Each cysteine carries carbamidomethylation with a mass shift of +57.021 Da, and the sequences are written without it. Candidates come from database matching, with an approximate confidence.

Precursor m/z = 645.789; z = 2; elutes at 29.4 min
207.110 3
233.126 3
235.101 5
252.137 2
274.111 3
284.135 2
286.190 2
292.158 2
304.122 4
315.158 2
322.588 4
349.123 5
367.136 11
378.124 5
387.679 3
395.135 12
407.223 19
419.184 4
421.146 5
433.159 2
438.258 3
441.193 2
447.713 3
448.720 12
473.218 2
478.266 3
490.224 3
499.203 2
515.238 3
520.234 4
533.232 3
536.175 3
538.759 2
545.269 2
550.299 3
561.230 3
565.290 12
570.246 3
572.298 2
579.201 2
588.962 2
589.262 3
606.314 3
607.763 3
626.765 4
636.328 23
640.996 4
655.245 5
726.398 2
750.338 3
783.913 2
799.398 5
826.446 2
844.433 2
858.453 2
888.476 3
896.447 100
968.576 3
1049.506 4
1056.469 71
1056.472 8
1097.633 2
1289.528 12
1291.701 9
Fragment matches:
407.22  y3 +PYK
478.27  y4 +A
565.29  y5 +S
636.33  y6 +A
799.40  y7 +Y
896.45  y8 +P
448.72  y8 2+
1056.47  y9 +C
235.10  b2 +SF
395.14  b3 +C
655.25  b5 +PY
520.23  y9-NH3 2+
207.11  a2
367.14  a3
490.22  internal-PYASA
Shortlist:
- SFCPYASAPYK - 99%
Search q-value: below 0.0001
Measured neutral mass: 1289.563 Da
Order not fixed by the main ion series: S1-F2, P9-K11

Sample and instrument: Proteolysis was carried out with trypsin.